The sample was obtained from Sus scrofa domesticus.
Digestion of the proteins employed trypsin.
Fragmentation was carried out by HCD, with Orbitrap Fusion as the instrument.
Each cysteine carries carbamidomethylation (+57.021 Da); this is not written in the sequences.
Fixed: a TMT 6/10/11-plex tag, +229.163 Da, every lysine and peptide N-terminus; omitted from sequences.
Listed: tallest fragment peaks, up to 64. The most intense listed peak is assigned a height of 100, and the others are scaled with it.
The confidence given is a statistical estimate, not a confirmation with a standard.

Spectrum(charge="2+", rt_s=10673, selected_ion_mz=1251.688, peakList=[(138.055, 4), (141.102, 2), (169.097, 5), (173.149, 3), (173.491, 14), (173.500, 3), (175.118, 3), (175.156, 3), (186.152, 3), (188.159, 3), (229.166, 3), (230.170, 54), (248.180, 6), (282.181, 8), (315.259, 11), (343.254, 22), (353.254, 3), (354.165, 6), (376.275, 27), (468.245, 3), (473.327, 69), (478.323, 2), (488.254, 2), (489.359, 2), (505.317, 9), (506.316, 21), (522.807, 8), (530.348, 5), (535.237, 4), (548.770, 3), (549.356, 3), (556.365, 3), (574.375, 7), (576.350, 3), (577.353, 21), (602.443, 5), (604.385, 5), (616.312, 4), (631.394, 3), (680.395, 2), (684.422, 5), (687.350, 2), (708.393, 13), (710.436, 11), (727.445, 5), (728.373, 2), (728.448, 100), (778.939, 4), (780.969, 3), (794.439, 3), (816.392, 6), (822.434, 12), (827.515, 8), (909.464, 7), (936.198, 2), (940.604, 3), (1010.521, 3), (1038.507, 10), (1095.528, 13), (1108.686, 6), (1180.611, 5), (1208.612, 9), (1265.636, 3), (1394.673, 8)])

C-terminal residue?
Lysine, i.e. K.

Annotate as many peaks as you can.
* 376.275 = y1
* 473.327 = y2
* 574.375 = y3
* 631.394 = y4
* 728.448 = y5
* 827.515 = y6
* 940.604 = y7
* 1108.686 = y9
* 343.254 = b1
* 506.316 = b2
* 577.353 = b3
* 708.393 = b4
* 822.434 = b5
* 909.464 = b6
* 1038.507 = b7
* 1095.528 = b8
* 1208.612 = b9
* 1265.636 = b10
* 1394.673 = b11
* 556.365 = y3-H2O
* 710.436 = y5-H2O
* 315.259 = a1
* 478.323 = a2
* 549.356 = a3
* 680.395 = a4
* 794.439 = a5
* 1010.521 = a7
* 1180.611 = a9
* 141.102 = PA-CO internal
* 169.097 = PA internal
* 282.181 = PAL internal
* 230.170 = tag ion

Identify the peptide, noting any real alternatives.
IYAMNSEGIGEPALVPGTPK (99%)